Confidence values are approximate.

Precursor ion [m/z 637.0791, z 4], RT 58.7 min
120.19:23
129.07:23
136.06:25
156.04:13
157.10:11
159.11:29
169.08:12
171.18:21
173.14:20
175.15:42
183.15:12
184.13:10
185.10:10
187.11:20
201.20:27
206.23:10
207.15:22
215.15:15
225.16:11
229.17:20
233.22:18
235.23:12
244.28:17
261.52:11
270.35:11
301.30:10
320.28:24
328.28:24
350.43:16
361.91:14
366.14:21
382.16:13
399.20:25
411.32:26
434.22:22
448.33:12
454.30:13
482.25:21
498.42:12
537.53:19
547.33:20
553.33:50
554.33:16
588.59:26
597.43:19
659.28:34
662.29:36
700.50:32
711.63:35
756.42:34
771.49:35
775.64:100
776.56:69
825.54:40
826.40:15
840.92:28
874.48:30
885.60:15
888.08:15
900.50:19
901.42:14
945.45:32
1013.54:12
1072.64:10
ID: VEHLGTRPSYTYQLEAFAAHVR - 90%
Protein match: D-oliose 4-ketoreductase (MSMEG_4652, A0R177); Species: Mycolicibacterium smegmatis; Neutral mass: 2544.287 Da; Stretches of unproven order: V1-E2, L4-Q13, H20-V21
Annotation: 175.15 = y1, 411.32 = y3, 206.23 = y3 2+, 482.25 = y4, 553.33 = y5, 700.50 = y6, 771.49 = y7, 900.50 = y8, 1013.54 = y9, 229.17 = b2, 366.14 = b3, 888.08 = b15 2+, 201.20 = a2, 120.19 = imm F, 136.06 = imm Y, 554.33 = y5 iso1

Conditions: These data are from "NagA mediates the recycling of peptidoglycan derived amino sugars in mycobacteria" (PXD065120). Species sampled: Mycolicibacterium smegmatis. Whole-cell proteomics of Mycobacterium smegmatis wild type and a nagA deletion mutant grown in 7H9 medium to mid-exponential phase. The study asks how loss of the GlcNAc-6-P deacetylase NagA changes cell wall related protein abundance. Sample details: material: whole cells; medium: Middlebrook 7H9; time: mid-exponential phase (OD600 0.8); genotype: wild type. Proteolysis: trypsin. Acquisition instrument: Orbitrap Fusion. The fragment scans are low resolution (about ±0.5 m/z).